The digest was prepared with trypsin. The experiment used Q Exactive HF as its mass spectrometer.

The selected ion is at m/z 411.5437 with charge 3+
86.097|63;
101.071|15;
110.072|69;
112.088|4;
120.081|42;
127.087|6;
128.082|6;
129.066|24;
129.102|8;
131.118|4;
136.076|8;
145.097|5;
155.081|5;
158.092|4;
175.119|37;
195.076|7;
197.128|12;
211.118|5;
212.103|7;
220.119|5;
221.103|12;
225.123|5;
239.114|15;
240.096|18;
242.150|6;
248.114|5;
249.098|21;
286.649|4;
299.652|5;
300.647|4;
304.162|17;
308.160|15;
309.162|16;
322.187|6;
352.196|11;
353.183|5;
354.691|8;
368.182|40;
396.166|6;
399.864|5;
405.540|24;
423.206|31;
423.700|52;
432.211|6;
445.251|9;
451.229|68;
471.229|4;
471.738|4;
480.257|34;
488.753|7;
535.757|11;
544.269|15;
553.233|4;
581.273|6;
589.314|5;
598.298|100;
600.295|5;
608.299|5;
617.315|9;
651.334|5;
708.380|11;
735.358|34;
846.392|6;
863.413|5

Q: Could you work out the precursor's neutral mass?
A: The calculation (m/z − 1.00728) × 3 returns 1231.609 Da.

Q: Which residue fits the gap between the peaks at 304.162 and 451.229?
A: A residue mass of 147.068, that of phenylalanine (F), matches the observed gap of 147.067.

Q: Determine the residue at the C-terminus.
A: R, that is, arginine.

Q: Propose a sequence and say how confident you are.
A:
#1 QQIQHFFER [99%]

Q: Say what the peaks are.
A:
86.097  imm L/I
101.071  a(1)
110.072  imm H
112.088  imm R-NH3
120.081  imm F
158.092  y(1)-NH3
175.119  y(1)
239.114  b(2)-H2O
240.096  b(2)-NH3
242.150  internal-QI
299.652  y(4)(2+)
304.162  y(2)
309.162  b(5)-H2O(2+)
352.196  b(3)-H2O
353.183  b(3)-NH3
368.182  y(5)(2+)
405.540  precursor-H2O(3+)
423.206  y(6)-H2O(2+)
423.700  y(6)-NH3(2+)
432.211  y(6)(2+)
451.229  y(3)
480.257  b(4)-H2O
488.753  y(7)(2+)
544.269  y(8)-NH3(2+)
581.273  y(4)-NH3
598.298  y(4)
617.315  b(5)-H2O
735.358  y(5)
846.392  y(6)-NH3
863.413  y(6)

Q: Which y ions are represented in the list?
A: y1, y2, y3, y4, y5, y6 and y7.

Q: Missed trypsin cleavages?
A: Zero.